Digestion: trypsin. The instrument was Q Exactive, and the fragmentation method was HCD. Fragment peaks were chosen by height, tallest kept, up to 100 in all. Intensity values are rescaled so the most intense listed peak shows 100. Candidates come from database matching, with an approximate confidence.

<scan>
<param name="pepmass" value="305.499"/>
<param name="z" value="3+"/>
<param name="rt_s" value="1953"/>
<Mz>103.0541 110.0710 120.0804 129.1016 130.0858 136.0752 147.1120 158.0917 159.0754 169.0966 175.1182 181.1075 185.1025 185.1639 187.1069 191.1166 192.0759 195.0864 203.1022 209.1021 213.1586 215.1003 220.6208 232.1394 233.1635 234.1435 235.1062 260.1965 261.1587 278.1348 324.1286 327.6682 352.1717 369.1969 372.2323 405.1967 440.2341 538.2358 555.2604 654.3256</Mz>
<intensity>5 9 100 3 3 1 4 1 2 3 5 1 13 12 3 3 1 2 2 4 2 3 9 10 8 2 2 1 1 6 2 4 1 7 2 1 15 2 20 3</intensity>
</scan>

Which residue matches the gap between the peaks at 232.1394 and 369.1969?
The residue matching the gap of 137.0575 is histidine (H), residue mass 137.0589.

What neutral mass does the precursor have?
First m/z − 1.00728, then × 3: 913.475 Da.

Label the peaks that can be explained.
y1 +R: 175.1182
y2 +G: 232.1394
y3 +H: 369.1969
y3++: 185.1025
y4 +A: 440.2341
y4++: 220.6208
y5 +D: 555.2604
y5++: 278.1348
y6 +V: 654.3256
y6++: 327.6682
b2 +FL: 261.1587
y1-NH3: 158.0917
y3-NH3: 352.1717
y5-NH3: 538.2358
a2: 233.1635
internal AH-CO: 181.1075
internal LV-CO: 185.1639
internal VD-CO: 187.1069
internal HG: 195.0864
internal AH: 209.1021
internal LV: 213.1586
internal VD: 215.1003
internal DAH: 324.1286
immonium H: 110.0710
immonium F: 120.0804

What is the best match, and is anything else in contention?
FLVDAHGR
ID confidence: 0.99

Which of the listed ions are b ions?
b2.

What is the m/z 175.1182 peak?
m/z 175.1182 represents y1, namely the last residue (R), charge 1+.